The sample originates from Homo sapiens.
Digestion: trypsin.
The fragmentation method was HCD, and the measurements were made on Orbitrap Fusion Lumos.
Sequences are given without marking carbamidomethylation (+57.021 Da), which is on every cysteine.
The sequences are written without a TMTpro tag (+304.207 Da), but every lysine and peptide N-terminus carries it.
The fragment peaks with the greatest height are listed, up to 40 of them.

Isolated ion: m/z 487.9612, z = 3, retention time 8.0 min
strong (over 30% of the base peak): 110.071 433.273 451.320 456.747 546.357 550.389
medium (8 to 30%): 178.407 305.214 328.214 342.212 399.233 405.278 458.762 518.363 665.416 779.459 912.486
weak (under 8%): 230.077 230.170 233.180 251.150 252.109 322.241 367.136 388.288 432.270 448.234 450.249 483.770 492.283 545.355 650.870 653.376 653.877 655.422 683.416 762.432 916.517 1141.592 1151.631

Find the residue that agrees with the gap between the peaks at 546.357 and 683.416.
A difference of 137.059 is observed; it matches histidine (H), residue mass 137.059.

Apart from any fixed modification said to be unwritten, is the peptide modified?
None to report.

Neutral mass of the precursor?
Neutral mass = 3 × (m/z − 1.00728) = 1460.862 Da.

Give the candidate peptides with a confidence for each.
QIHNDVK
Certainty: 0.99
Runners-up: none found

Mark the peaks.
mz,ion
451.320,y1+ +K
550.389,y2+ +V
665.416,y3+ +D
779.459,y4+ +N
916.517,y5+ +H
458.762,y5++
433.273,b1+ +Q
546.357,b2+ +I
683.416,b3+ +H
342.212,b3++
399.233,b4++ +N
912.486,b5+ +D
456.747,b5++
762.432,y4-NH3+
450.249,y5-NH3++
448.234,b5-NH3++
405.278,a1+
518.363,a2+
655.422,a3+
230.077,internal ND
251.150,internal IH
252.109,internal HN
367.136,internal HND
110.071,immonium H
305.214,tag ion